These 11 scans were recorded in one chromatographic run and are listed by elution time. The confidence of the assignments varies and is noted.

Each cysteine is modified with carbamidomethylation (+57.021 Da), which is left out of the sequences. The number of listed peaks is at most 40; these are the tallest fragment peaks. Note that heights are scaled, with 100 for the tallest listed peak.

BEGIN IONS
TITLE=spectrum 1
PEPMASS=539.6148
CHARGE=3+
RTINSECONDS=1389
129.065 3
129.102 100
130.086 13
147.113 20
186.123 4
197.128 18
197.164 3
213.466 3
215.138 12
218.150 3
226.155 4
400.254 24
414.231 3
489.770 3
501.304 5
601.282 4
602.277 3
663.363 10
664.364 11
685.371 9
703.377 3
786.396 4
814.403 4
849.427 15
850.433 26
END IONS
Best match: no peptide assigned

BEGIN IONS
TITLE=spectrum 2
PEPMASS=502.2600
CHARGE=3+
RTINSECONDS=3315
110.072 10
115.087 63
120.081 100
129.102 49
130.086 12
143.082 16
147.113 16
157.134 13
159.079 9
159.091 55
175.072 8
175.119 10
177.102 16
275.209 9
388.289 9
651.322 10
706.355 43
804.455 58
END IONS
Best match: unknown

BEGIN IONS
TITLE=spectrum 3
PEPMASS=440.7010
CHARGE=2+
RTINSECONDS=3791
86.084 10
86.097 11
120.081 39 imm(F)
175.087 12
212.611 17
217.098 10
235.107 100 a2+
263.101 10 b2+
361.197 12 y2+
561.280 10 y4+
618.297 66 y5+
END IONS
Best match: DFGAEWR
Confidence: almost certain, 98%
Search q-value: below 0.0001 | Order not shown by the fragments: D1-F2, A4-E5, W6-R7

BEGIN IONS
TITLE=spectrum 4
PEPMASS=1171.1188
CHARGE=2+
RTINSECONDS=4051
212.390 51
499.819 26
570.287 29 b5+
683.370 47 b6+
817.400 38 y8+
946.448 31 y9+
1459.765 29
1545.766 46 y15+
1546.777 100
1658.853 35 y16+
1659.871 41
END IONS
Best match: ALQEQIISGDIKVESPNSPTSK
Confidence: about even, 60%

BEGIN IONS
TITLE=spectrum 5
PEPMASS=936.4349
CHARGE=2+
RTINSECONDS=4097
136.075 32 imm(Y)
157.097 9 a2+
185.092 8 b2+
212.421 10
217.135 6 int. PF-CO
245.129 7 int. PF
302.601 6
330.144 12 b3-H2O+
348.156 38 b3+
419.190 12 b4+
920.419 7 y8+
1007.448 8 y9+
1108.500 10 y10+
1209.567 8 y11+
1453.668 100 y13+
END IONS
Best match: SPYAPFTTSTMQQEAGR
Confidence: highly likely, 90%
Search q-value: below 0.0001 | Order not shown by the fragments: S1-P2, P5-F6, T10-R17

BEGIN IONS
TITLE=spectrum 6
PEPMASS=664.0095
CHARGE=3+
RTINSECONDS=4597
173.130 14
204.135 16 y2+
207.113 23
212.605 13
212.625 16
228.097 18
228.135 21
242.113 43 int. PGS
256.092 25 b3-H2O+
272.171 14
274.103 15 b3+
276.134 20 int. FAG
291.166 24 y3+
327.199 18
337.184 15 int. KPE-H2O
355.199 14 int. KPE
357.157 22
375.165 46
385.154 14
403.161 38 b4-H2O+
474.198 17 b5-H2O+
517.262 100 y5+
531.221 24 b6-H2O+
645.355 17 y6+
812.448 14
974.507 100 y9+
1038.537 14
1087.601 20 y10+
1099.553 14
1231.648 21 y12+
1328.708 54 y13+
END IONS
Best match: EGSFAGLPGSISEIKPESGK
Confidence: highly likely, 90%
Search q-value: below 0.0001 | Order not shown by the fragments: E1-S3, F4-L7, G9-S10, S12-I14, P16-E17, G19-K20

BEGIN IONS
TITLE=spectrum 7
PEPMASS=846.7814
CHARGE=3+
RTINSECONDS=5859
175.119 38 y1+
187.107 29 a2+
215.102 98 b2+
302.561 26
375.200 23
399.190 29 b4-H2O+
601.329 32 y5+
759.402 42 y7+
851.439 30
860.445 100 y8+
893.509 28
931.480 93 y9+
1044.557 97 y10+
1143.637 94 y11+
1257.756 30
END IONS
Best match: VDTTQGPLFADHIVLATGTPITDR
Confidence: highly likely, 90%
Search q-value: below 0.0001 | Order not shown by the fragments: V1-D2, T3-I13, G18-T19, P20-D23

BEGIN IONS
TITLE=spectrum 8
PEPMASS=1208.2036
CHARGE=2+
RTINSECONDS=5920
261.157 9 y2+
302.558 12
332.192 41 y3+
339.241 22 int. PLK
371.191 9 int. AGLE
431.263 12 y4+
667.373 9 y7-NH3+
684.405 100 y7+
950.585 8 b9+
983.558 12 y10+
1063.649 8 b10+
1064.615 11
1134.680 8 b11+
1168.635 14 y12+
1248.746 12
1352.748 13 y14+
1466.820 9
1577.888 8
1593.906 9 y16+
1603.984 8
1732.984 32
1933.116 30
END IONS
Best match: VAIEAPLKQIALNAGLEPGVVANK
Confidence: highly likely, 90%
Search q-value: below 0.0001 | Order not shown by the fragments: V1-K8, N13-A14, G15-E17, P18-V20, N23-K24

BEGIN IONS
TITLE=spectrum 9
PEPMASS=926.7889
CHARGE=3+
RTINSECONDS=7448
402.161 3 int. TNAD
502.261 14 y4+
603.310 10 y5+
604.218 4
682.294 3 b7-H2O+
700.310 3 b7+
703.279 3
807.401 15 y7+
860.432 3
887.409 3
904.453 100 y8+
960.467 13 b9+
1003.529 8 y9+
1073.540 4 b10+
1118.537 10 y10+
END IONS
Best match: LGEEGVDLFLVDSTNADVPGFTPTER
Confidence: highly likely, 90%
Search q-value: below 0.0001 | Order not shown by the fragments: L1-D7, L8-F9, V11-A16, G20-F21, P23-R26

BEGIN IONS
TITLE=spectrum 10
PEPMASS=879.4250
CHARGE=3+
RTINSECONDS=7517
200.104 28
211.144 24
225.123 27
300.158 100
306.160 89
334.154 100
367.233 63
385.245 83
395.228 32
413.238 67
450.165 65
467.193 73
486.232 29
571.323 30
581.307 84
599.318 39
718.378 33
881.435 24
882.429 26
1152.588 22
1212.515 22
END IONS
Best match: unknown

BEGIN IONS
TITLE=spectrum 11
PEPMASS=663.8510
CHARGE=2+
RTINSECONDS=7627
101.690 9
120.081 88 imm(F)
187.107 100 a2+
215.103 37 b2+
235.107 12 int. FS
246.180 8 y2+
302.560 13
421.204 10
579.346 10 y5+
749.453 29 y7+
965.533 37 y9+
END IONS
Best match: DVFSEAVSFVVK
Confidence: highly likely, 90%
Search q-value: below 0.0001 | Order not shown by the fragments: D1-V2, S4-E5, A6-V7, S8-V10, V11-K12

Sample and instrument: The specimen is from Microbacterium sp. Recorded for this sample: strain: Viu2A. Protease used: trypsin. Data acquired on Q Exactive HF.